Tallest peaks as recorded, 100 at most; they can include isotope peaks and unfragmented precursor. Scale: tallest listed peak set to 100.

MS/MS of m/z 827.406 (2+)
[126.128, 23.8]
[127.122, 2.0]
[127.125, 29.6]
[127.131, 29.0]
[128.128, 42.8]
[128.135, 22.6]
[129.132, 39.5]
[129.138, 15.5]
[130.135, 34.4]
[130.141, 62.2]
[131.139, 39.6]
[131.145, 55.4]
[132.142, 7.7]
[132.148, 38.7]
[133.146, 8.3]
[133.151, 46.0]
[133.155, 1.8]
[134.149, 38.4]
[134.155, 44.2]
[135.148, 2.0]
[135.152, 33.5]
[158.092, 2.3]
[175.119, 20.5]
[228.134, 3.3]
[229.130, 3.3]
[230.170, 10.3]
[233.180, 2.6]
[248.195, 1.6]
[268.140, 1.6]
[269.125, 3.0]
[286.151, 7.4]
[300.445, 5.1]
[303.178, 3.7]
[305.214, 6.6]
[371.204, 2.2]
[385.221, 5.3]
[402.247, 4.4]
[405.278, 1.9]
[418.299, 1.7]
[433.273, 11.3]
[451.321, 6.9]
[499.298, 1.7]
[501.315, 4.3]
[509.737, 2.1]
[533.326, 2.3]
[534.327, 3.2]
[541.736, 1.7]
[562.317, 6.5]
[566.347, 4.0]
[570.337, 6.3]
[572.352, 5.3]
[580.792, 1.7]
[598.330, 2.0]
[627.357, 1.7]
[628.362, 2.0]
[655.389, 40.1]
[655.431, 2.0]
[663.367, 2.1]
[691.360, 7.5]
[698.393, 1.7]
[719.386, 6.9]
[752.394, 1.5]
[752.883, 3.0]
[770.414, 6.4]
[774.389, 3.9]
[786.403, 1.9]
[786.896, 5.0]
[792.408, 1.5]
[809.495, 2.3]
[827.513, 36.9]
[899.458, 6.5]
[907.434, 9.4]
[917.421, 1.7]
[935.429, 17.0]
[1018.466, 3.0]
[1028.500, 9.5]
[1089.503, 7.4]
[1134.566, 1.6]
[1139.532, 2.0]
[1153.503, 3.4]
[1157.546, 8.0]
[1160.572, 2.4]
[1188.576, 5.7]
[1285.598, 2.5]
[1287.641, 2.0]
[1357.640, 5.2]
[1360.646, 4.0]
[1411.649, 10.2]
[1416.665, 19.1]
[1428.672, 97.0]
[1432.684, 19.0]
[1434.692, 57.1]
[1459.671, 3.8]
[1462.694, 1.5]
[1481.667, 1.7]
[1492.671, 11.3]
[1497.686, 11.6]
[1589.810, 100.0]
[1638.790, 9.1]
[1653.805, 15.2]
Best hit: [+304.2071]-QEEEDM[+15.9949]AVVQR
Est. probability: 99%
Not ruled out: none close
Molecular formula: C61[13C]7H113N17[15N]2O26S
Theoretical neutral mass: 1652.8000 Da
Share of listed intensity explained: 63%
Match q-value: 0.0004
Protein match: KN motif and ankyrin repeat domain-containing protein 3 (KANK3, Q6NY19)
Measured neutral mass: 1652.797 Da
Order not fixed by the main ion series: E4-D5
Peak identities: reporter at 126.128, reporter at 127.122, reporter at 127.125, reporter at 127.131, reporter at 128.128, reporter at 128.135, reporter at 129.132, reporter at 129.138, reporter at 130.135, reporter at 130.141, reporter at 131.139, reporter at 131.145, reporter at 132.142, reporter at 132.148, reporter at 133.146, reporter at 133.151, reporter at 133.155, reporter at 134.149, reporter at 134.155, reporter at 135.148, reporter at 135.152, y1-NH3 at 158.092, y1 at 175.119, y2-NH3 at 286.151, y2 at 303.178, intact tag at 305.214, y3-NH3 at 385.221, y3 at 402.247, a1 at 405.278, b1 at 433.273, y4 at 501.315, b2 at 562.317, y5 at 572.352, y6-CH4SO at 655.389, a3 at 663.367, b3 at 691.360, y6 at 719.386, y7-CH4SO at 770.414, y8-CH4SO at 899.458, a5 at 907.434, b5-H2O at 917.421, b5 at 935.429, b6-CH4SO at 1018.466, y9-CH4SO at 1028.500, b7-CH4SO at 1089.503, b7 at 1153.503, y10-CH4SO at 1157.546, b8-CH4SO at 1188.576, b9-CH4SO at 1287.641, prec at 1653.805

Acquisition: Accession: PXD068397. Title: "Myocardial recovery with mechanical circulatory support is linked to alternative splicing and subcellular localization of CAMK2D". Sample from Homo sapiens. Peptides were generated by digestion with trypsin. Measurements were performed with Q Exactive HF-X as the instrument. Fragments with a clear isotope pattern were recalculated as singly charged ions.